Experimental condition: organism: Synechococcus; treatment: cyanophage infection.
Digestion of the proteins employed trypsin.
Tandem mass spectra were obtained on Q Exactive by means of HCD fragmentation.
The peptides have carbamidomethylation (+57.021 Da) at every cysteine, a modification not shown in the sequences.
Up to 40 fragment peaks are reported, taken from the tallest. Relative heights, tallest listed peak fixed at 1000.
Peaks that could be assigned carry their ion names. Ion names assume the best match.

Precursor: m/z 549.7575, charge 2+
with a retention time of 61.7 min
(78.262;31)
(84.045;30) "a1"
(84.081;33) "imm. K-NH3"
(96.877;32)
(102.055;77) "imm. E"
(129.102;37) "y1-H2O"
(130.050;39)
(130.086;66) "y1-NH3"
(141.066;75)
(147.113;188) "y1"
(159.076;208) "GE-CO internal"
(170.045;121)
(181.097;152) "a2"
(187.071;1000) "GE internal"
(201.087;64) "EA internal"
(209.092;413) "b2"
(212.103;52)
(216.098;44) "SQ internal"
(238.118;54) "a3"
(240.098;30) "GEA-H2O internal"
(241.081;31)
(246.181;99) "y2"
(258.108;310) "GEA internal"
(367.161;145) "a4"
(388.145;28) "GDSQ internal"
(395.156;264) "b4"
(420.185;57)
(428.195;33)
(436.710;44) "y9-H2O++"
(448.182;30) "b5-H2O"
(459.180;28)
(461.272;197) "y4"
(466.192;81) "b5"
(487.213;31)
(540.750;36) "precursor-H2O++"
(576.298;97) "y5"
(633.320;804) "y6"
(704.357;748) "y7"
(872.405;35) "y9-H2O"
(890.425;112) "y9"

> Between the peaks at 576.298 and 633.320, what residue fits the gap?
The step is 57.022; glycine (G) has residue mass 57.021 and matches it.

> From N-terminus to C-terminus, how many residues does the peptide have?
Number of residues: 11.

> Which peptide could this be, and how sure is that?
* [-17.0265]-QPGEAGDSQVK	0.99

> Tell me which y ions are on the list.
y1, y2, y4, y5, y6, y7 and y9.

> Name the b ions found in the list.
b2, b4 and b5.

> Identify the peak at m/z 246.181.
Peak at m/z 246.181, assigned y2: the last 2 residues (VK), charge 1+.

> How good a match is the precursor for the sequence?
By calculation the m/z is 549.7567, which means an error of +1.4 ppm.